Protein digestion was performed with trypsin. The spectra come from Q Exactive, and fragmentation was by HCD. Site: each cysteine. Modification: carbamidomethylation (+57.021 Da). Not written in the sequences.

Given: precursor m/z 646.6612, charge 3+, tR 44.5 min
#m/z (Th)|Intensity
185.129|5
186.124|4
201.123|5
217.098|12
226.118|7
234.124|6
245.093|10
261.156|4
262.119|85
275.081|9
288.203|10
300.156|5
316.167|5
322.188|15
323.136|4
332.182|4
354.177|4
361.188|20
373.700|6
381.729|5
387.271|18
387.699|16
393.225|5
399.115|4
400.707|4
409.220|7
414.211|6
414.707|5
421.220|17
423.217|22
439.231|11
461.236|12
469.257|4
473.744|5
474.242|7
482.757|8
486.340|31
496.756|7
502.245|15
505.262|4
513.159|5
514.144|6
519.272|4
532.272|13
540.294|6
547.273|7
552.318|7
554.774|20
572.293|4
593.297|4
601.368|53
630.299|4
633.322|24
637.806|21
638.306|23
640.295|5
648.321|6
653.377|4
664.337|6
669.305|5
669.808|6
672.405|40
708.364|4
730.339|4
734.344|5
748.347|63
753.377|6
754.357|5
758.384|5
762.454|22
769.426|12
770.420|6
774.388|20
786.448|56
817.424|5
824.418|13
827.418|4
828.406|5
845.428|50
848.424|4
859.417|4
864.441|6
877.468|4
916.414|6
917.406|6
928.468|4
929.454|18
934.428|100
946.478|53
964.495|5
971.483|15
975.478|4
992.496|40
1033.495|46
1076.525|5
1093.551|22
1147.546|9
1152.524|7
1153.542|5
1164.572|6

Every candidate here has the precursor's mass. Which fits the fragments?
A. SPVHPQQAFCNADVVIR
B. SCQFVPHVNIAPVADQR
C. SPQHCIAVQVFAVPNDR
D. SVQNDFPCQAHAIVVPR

A, that is, SPVHPQQAFCNADVVIR. Matched ions (b and y): 19 for A, 0 for B, 0 for C and 1 for D.

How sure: 99%
Assigned peaks:
- 786.448: y7
- 946.478: y8
- 601.368: y5
- 845.428: b8
- 992.496: b9
- 672.405: y6
- 486.340: y4
- 638.306: y11-NH3^2
- 1093.551: y9
- 423.217: b8^2
- 774.388: b7
- 387.271: y3
- 929.454: y8-NH3
- 421.220: b4
- 387.699: b7^2
- 769.426: y7-NH3
- 288.203: y2
- 275.081: int. CN
- 547.273: y9^2
- 496.756: b9^2
- 1152.524: b10
- 226.118: int. PQ
- 669.808: b12^2+i
- 414.211: b8-H2O^2
- 1076.525: y9-NH3
- 414.707: b8-NH3^2
- 828.406: b8-NH3
- 669.305: b12^2
- 964.495: a9
- 473.744: y8^2
- 393.225: a4
- 354.177: int. PQQ
- 827.418: b8-H2O
- 928.468: y8-H2O
- 975.478: b9-NH3